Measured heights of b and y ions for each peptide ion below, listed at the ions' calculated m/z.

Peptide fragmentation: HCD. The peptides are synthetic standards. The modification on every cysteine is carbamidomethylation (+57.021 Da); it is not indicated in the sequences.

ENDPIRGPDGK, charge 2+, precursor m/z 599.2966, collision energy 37
147.11 19 y1+
204.13 100 y2+
244.09 9 b2+
319.16 4 y3+
359.12 7 b3+
416.21 5 y4+
420.24 88 y8++
473.24 22 y5+
477.75 9 y9++
534.78 8 y10++
629.34 24 y6+
725.36 9 b6+
742.42 14 y7+
782.38 4 b7+
839.47 93 y8+
879.43 2 b8+
954.50 17 y9+
994.46 30 b9+
1051.48 7 b10+
1068.54 3 y10+

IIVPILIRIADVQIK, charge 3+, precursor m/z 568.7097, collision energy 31
147.11 5 y1+
227.18 47 b2+
260.20 5 y2+
326.24 4 b3+
388.26 1 y3+
487.32 13 y4+
584.87 6 y10++
602.35 1 y5+
641.42 6 y11++
689.94 100 y12++
739.48 70 y13++
796.02 10 y14++

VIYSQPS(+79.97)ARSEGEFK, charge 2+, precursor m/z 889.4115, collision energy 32
147.11 21 y1+
213.16 100 b2+
294.18 51 y2+
376.22 41 b3+
463.26 21 b4+
480.25 14 y4+
591.31 13 b5+
594.26 5 y10++
609.29 13 y5+
696.32 12 y6+
701.80 13 y12++
783.34 26 y13++
852.42 7 y7+
923.46 19 y8+
1187.51 22 y10+
1298.58 8 b11+
1402.60 11 y12+
1484.64 5 b13+

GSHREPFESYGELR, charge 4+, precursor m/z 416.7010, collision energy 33
145.06 4 b2+
175.12 53 y1+
219.61 2 b4++
282.12 2 b3+
284.14 12 b5++
288.20 86 y2+
332.66 21 b6++
343.16 2 b9+++
406.20 30 b7++
417.25 95 y3+
427.21 2 y7++
438.22 6 b4+
470.72 34 b8++
474.27 100 y4+
500.74 4 y8++
514.23 28 b9++
549.27 2 y9++
567.26 18 b5+
637.33 10 y5+
664.32 3 b6+
724.36 2 y6+
811.38 8 b7+
940.43 4 b8+
1027.46 1 b9+

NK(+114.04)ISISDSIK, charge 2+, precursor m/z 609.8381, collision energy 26
147.11 7 y1+
260.20 1 y2+
347.23 6 y3+
357.19 51 b2+
462.26 4 y4+
470.27 33 b3+
549.29 15 y5+
552.82 37 y9++
557.30 3 b4+
662.37 9 y6+
670.39 5 b5+
749.40 79 y7+
862.49 100 y8+
872.45 4 b7+
1072.56 3 b9+
1104.63 3 y9+

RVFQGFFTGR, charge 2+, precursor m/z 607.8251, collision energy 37
175.12 98 y1+
232.14 16 y2+
256.18 10 b2+
294.67 4 b5++
333.19 12 y3+
403.25 11 b3+
480.26 13 y4+
531.30 17 b4+
588.33 48 b5+
627.32 7 y5+
684.35 52 y6+
735.39 68 b6+
812.40 35 y7+
882.46 33 b7+
959.47 100 y8+
983.51 17 b8+
1040.53 21 b9+
1058.54 74 y9+

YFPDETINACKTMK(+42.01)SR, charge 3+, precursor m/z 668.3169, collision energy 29
175.12 4 y1+
262.15 3 y2+
311.14 13 b2+
396.72 2 y6++
432.26 4 y3+
512.26 1 y8++
563.30 6 y4+
569.28 7 y9++
625.82 6 y10++
664.34 17 y5+
670.30 1 b11++
676.34 13 y11++
740.87 22 y12++
792.44 6 y6+
798.38 30 y13++
846.91 100 y14++
920.44 1 y15++
952.47 10 y7+
1023.51 7 y8+
1137.55 15 y9+
1250.63 3 y10+

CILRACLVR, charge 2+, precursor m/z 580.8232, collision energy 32
175.12 100 y1+
274.12 35 b2+
274.19 6 y2+
387.21 7 b3+
387.27 3 y3+
387.69 13 b6++
444.23 11 b7++
493.77 2 b8++
500.81 2 y8++
543.31 10 b4+
547.30 11 y4+
614.34 4 b5+
618.34 33 y5+
774.37 19 b6+
887.46 35 b7+
986.53 47 b8+

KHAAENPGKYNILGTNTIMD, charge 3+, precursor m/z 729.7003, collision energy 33
134.04 10 y1+
265.09 100 y2+
266.16 21 b2+
326.16 2 b6++
337.20 15 b3+
374.69 2 b7++
378.17 2 y3+
403.20 2 b8++
408.24 8 b4+
467.25 4 b9++
537.28 17 b5+
548.78 3 b10++
605.80 12 b11++
651.32 44 b6+
662.34 36 b12++
718.89 36 b13++
720.36 2 y13++
747.40 15 b14++
748.37 5 b7+
797.92 21 b15++
805.40 10 b8+
854.94 26 b16++
905.47 34 b17++
933.49 7 b9+
962.01 11 b18++
1210.60 5 b11+
1323.68 6 b12+
1436.76 3 b13+

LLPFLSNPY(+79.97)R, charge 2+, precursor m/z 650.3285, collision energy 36
175.12 11 y1+
227.18 9 b2+
418.15 2 y2+
471.30 3 b4+
515.20 52 y3+
537.24 21 y8++
629.24 28 y4+
716.28 100 y5+
829.36 100 y6+
976.43 57 y7+
1073.48 49 y8+

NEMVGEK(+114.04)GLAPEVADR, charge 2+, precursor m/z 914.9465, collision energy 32
175.12 24 y1+
244.09 70 b2+
290.15 5 y2+
361.18 14 y3+
375.13 61 b3+
460.25 16 y4+
474.20 7 b4+
585.32 7 y10++
649.84 3 y11++
660.27 3 b6+
678.35 5 y12++
686.35 78 y6+
727.88 3 y13++
757.38 55 y7+
857.93 8 y15++
870.47 19 y8+
902.40 4 b7+
927.49 92 y9+
1169.63 36 y10+
1298.67 14 y11+
1355.69 100 y12+
1454.76 24 y13+
1585.80 6 y14+

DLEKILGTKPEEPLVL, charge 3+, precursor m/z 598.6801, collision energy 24
132.10 32 y1+
229.12 3 b2+
231.17 23 y2+
358.16 2 b3+
441.31 1 y4+
486.26 2 b4+
598.35 10 y11++
677.37 19 b12++
712.42 10 b6+
725.89 13 b13++
769.45 4 b7+
782.44 100 b14++
831.97 42 b15++
870.49 8 b8+
998.59 2 b9+

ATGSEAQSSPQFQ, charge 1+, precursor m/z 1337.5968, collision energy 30
147.08 7 y1+
294.14 21 y2+
422.20 5 y3+
446.19 6 b5+
517.23 4 b6+
519.26 100 y4+
606.29 23 y5+
645.28 12 b7+
693.32 3 y6+
819.35 5 b9+
1044.46 5 b11+

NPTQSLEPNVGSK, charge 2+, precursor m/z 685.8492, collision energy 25
147.11 4 y1+
212.10 41 b2+
234.14 4 y2+
291.17 29 y3+
313.15 17 b3+
390.23 5 y4+
441.21 23 b4+
504.28 2 y5+
528.24 14 b5+
529.78 4 y10++
580.30 19 y11++
601.33 100 y6+
628.83 65 y12++
641.33 9 b6+
730.37 50 y7+
770.37 24 b7+
843.46 34 y8+
930.49 94 y9+
981.46 2 b9+
1058.55 42 y10+
1080.53 7 b10+
1159.60 22 y11+
1224.59 1 b12+